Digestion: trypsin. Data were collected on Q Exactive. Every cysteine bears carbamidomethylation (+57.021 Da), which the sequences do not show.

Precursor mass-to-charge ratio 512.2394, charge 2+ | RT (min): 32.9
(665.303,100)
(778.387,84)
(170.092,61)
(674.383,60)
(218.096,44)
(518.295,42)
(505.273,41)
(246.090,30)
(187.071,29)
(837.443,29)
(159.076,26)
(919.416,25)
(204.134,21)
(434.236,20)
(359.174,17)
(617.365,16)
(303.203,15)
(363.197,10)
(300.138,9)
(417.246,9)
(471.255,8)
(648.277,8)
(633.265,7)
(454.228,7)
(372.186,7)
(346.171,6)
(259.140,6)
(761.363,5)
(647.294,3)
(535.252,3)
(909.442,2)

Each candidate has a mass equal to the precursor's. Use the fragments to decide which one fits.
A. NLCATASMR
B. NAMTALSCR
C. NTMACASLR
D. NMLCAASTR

Candidate D: NMLCAASTR. Matching the b and y ions to the spectrum gives 1 for A, 1 for B, 1 for C and 7 for D.

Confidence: very strong
Peak assignments:
665.303 → y6
778.387 → y7
218.096 → a2
505.273 → y5
246.090 → b2
159.076 → AS internal
434.236 → y4
359.174 → b3
363.197 → y3
648.277 → y6-NH3
346.171 → y3-NH3
259.140 → y2-NH3
761.363 → y7-NH3
647.294 → y6-H2O
Probably co-isolated: GEYGVTNVGK, 2+, precursor 512.26. Ions: b2 187.071, y2 204.134, y3 303.203, y4 417.246, y5 518.295, y6 617.365, y7 674.383, y8 837.443